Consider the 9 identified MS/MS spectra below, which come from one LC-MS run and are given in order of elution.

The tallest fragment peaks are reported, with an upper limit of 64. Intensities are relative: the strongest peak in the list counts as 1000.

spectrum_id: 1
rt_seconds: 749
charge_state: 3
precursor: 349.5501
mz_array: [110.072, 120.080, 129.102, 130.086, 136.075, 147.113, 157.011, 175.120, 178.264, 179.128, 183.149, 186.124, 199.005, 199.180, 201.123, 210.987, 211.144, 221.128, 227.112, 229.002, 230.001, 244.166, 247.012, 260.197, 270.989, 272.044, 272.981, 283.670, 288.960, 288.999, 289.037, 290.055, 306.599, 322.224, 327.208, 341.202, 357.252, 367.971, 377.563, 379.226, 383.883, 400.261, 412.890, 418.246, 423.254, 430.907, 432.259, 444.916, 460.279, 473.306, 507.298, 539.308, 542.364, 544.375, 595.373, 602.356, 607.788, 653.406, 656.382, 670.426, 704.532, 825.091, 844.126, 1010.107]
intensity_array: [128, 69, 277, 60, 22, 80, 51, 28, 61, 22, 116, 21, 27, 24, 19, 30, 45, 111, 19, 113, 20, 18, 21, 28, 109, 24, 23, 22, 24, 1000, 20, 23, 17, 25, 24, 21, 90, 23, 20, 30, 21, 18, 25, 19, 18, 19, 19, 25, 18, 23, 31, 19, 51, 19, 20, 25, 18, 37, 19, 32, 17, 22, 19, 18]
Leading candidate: KTFQGKPIK 0.90
Formula: C49H83N13O12 | Intensity explained: 21% | Backbone bonds with an ion: 5 of 8 | Residues the ladder does not order: K1-F3, G5-K6
Assignments:
* 120.08 = imm F
* 129.10 = y1-H2O
* 130.09 = y1-NH3
* 147.11 = y1
* 179.13 = y3(2+)
* 260.20 = y2
* 357.25 = y3
* 542.36 = y5
* 670.43 = y6

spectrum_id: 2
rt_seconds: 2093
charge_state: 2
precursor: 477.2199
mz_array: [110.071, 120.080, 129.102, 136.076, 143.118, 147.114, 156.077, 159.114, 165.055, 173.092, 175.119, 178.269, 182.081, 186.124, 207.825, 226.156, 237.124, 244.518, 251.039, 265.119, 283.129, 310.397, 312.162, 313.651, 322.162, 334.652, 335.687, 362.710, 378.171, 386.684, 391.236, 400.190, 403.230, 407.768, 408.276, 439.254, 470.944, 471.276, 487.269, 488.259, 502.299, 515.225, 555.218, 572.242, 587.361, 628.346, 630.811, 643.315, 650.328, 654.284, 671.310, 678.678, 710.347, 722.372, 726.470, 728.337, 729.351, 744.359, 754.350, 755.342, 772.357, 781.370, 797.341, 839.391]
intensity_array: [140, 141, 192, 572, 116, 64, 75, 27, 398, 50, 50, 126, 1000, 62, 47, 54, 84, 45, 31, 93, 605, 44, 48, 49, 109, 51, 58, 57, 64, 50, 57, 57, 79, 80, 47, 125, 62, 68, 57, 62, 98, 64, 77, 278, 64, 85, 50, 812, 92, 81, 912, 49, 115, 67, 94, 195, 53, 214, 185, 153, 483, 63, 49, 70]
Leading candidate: NERDGVTY 0.99
Formula: C39H60N12O16 | Intensity explained: 60% | Backbone bonds with an ion: 7 of 7 | Residues the ladder does not order: none
Assignments:
* 136.08 = imm Y
* 182.08 = y1
* 265.12 = y2-H2O
* 283.13 = y2
* 378.17 = b7-NH3(2+)
* 386.68 = b7(2+)
* 400.19 = b3
* 515.23 = b4
* 555.22 = b5-NH3
* 572.24 = b5
* 643.32 = a6
* 654.28 = b6-NH3
* 671.31 = b6
* 710.35 = y6
* 744.36 = a7
* 754.35 = b7-H2O
* 772.36 = b7
* 839.39 = y7

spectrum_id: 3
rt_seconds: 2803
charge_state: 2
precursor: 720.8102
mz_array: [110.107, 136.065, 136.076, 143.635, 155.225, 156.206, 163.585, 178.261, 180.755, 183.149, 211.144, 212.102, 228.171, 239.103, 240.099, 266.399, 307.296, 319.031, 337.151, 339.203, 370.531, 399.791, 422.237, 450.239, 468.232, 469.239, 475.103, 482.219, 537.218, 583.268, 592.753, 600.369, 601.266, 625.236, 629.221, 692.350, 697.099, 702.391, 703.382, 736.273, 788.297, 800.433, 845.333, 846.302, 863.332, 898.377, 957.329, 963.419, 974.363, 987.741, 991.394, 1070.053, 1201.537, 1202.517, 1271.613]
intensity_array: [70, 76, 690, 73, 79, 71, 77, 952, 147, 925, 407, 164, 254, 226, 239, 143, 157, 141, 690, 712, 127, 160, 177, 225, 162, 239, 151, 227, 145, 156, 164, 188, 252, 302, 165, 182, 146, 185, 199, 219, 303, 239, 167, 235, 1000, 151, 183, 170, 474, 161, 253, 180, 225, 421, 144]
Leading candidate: [-17.0265]-QQPLQGGDHSGNYG 0.90
Formula: C60H85N19O23 | Intensity explained: 55% | Backbone bonds with an ion: 6 of 13 | Residues the ladder does not order: Q1-Q2, D8-N12, Y13-G14
Assignments:
* 136.08 = imm Y
* 183.15 = internal-PL-CO
* 211.14 = internal-PL
* 212.10 = a2
* 239.10 = y2
* 240.10 = b2
* 337.15 = b3
* 339.20 = internal-QPL
* 450.24 = b4
* 592.75 = b12-H2O(2+)
* 601.27 = y12(2+)
* 692.35 = b7
* 788.30 = y8-H2O
* 845.33 = y9-H2O
* 846.30 = y9-NH3
* 863.33 = y9
* 974.36 = y10-NH3
* 991.39 = y10
* 1201.54 = y12
* 1202.52 = b12

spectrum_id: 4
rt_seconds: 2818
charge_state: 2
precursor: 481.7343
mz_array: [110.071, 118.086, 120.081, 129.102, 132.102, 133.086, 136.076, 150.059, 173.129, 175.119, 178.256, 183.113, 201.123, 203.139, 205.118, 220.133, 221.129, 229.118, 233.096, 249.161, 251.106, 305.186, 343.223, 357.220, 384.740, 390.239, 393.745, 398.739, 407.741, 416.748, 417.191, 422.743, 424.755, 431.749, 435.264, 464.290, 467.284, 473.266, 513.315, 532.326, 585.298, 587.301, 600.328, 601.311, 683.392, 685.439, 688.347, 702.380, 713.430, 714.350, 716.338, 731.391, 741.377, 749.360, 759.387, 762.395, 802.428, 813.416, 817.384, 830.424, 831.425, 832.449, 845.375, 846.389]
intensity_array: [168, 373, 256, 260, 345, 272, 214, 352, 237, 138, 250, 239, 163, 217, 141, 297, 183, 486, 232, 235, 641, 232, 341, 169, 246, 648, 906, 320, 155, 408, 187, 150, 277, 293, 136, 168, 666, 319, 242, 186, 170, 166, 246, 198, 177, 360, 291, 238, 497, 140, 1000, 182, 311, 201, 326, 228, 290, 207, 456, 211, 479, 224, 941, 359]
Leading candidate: MERIGEEV 0.99
Formula: C39H67N11O15S | Intensity explained: 26% | Backbone bonds with an ion: 6 of 7 | Residues the ladder does not order: I4-G5
Assignments:
* 118.09 = y1
* 229.12 = y2-H2O
* 233.10 = a2
* 417.19 = b3
* 587.30 = b5
* 688.35 = a6
* 702.38 = y6
* 716.34 = b6
* 813.42 = y7-H2O
* 817.38 = a7
* 831.43 = y7
* 845.38 = b7

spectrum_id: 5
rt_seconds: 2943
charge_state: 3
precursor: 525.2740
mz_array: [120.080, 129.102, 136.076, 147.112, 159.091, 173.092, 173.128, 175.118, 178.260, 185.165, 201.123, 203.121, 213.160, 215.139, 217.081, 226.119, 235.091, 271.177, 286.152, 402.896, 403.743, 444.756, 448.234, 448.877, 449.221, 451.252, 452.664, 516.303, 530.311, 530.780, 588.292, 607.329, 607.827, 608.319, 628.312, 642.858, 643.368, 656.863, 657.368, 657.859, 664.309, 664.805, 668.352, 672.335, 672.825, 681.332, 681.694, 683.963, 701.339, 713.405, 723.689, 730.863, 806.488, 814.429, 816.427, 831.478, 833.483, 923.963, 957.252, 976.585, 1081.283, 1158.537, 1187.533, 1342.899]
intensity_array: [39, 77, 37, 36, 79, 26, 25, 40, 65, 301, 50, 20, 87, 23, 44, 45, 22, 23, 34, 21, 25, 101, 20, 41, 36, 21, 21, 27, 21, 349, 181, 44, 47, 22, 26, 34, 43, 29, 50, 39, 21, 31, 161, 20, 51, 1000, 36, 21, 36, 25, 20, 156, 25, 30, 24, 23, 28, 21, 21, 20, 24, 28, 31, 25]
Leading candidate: IVWDGDTTRQVQR 0.99
Formula: C67H108N22O22 | Intensity explained: 60% | Backbone bonds with an ion: 7 of 12 | Residues the ladder does not order: G5-D6, T7-R9, Q10-Q12
Assignments:
* 159.09 = imm W
* 175.12 = y1
* 185.17 = a2
* 213.16 = b2
* 217.08 = internal-DT
* 286.15 = y2-NH3
* 444.76 = y7(2+)
* 530.31 = y4
* 530.78 = y9(2+)
* 588.29 = y10(2+)
* 672.34 = y11-H2O(2+)
* 672.83 = y11-NH3(2+)
* 681.33 = y11(2+)
* 730.86 = y12(2+)
* 1158.54 = y10-NH3

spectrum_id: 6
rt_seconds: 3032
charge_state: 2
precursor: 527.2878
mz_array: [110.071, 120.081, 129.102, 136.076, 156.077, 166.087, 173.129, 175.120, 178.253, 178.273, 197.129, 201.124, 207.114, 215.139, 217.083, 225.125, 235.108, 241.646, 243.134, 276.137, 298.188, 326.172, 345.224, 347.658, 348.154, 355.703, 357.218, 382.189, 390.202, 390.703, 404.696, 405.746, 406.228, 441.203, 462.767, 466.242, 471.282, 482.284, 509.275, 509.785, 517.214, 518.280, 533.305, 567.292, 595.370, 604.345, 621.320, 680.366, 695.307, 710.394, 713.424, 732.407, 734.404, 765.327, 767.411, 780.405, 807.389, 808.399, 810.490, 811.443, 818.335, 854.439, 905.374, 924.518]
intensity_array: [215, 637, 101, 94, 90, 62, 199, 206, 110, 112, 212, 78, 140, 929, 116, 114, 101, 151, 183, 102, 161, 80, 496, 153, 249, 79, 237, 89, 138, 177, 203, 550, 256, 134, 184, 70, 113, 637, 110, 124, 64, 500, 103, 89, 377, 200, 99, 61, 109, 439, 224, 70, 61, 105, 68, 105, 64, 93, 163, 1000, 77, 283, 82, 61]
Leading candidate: ELTDLHGLR 0.99
Formula: C45H76N14O15 | Intensity explained: 50% | Backbone bonds with an ion: 7 of 8 | Residues the ladder does not order: G7-L8
Assignments:
* 110.07 = imm H
* 175.12 = y1
* 215.14 = a2
* 217.08 = internal-TD
* 225.13 = b2-H2O
* 241.65 = y4(2+)
* 243.13 = b2
* 298.19 = y5(2+)
* 326.17 = b3-H2O
* 345.22 = y3
* 355.70 = y6(2+)
* 406.23 = y7(2+)
* 441.20 = b4-H2O
* 462.77 = y8(2+)
* 482.28 = y4
* 518.28 = precursor-H2O(2+)
* 595.37 = y5
* 710.39 = y6
* 811.44 = y7
* 924.52 = y8

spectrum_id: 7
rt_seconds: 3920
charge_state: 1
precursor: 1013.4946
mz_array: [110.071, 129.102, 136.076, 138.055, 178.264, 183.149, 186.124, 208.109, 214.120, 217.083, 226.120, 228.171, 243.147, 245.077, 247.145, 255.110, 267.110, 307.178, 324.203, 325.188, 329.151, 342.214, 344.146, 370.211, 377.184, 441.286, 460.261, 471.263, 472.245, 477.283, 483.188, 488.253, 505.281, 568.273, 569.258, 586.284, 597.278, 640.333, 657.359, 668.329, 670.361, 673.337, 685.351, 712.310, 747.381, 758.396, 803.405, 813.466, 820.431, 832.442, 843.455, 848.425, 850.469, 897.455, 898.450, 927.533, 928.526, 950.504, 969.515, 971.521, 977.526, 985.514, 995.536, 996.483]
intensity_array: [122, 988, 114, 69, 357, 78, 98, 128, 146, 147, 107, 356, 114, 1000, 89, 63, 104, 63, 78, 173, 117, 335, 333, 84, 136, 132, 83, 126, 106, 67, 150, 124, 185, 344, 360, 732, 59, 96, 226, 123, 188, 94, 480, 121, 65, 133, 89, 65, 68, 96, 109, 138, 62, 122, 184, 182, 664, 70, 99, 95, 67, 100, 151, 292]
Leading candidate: DEVKNVYF 0.99
Formula: C47H68N10O15 | Intensity explained: 47% | Backbone bonds with an ion: 7 of 7 | Residues the ladder does not order: none
Assignments:
* 136.08 = imm Y
* 217.08 = a2
* 245.08 = b2
* 329.15 = y2
* 342.21 = internal-VKN
* 344.15 = b3
* 377.18 = internal-NVY
* 441.29 = internal-VKNV
* 472.25 = b4
* 505.28 = internal-KNVY
* 568.27 = b5-H2O
* 569.26 = b5-NH3
* 586.28 = b5
* 657.36 = a6
* 668.33 = b6-NH3
* 670.36 = y5
* 685.35 = b6
* 848.43 = b7
* 898.45 = y7
* 996.48 = precursor-NH3

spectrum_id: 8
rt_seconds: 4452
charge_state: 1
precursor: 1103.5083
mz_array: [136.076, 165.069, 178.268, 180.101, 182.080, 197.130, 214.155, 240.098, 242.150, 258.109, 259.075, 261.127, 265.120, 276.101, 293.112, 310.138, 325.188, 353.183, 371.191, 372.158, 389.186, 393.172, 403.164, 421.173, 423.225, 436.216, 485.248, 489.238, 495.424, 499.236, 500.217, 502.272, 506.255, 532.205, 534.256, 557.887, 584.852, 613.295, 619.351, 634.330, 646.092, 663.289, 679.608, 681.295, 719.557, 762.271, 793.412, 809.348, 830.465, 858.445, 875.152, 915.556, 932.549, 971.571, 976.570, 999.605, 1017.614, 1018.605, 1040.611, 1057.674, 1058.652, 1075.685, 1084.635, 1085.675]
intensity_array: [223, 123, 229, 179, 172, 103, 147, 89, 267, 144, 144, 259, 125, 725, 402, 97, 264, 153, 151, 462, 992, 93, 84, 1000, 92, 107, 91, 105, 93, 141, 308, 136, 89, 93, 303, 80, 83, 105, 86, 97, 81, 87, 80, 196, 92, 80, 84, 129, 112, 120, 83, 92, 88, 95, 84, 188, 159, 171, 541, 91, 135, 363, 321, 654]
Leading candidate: YEQLM[+15.9949]QLY 0.99
Formula: C50H74N10O16S | Intensity explained: 33% | Backbone bonds with an ion: 6 of 7 | Residues the ladder does not order: Y1-E2
Assignments:
* 136.08 = imm Y
* 182.08 = y1
* 265.12 = a2
* 293.11 = b2
* 353.18 = internal-EQL-H2O
* 371.19 = internal-EQL
* 389.19 = internal-QLM[+15.9949]
* 393.17 = a3
* 421.17 = b3
* 423.23 = y3
* 502.27 = internal-LM[+15.9949]QL
* 534.26 = b4
* 663.29 = b5-H2O
* 681.30 = b5
* 809.35 = b6

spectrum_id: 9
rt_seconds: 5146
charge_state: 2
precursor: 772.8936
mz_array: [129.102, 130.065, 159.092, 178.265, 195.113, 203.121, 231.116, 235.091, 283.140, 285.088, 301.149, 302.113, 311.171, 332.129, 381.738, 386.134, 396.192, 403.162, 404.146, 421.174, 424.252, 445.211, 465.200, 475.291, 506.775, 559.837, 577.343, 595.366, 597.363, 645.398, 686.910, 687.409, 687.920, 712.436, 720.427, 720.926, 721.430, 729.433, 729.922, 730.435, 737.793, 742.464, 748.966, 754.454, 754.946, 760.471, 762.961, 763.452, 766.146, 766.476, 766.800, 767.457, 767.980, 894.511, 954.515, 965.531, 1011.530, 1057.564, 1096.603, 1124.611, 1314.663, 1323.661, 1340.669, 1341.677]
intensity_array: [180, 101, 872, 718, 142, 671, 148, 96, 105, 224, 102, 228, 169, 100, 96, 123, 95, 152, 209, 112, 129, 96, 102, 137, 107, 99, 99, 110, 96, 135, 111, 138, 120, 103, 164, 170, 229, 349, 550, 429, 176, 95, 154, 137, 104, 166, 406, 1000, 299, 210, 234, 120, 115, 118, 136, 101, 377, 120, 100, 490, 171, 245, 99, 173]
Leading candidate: MVDGKPVNLGLWDT 0.90
Formula: C69H109N17O21S | Intensity explained: 27% | Backbone bonds with an ion: 6 of 13 | Residues the ladder does not order: M1-V2, D3-G4, K5-L9, D13-T14
Assignments:
* 159.09 = imm W
* 203.12 = a2
* 231.12 = b2
* 235.09 = y2
* 301.15 = internal-DGK
* 311.17 = internal-PVN
* 403.16 = b4
* 421.17 = y3
* 424.25 = internal-PVNL
* 954.52 = b9
* 1011.53 = b10
* 1124.61 = b11
* 1314.66 = y12

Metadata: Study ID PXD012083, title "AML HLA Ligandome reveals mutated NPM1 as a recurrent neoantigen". The sample is from Homo sapiens. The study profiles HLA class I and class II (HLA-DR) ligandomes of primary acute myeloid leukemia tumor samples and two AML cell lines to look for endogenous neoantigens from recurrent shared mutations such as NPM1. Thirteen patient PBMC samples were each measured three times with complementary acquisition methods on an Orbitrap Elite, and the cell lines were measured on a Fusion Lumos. Conditions of this sample: clinical group: acute myeloid leukemia; extract: HLA-bound peptides (immunoprecipitation). These are peptides measured without any protease digest. Fragmentation = HCD.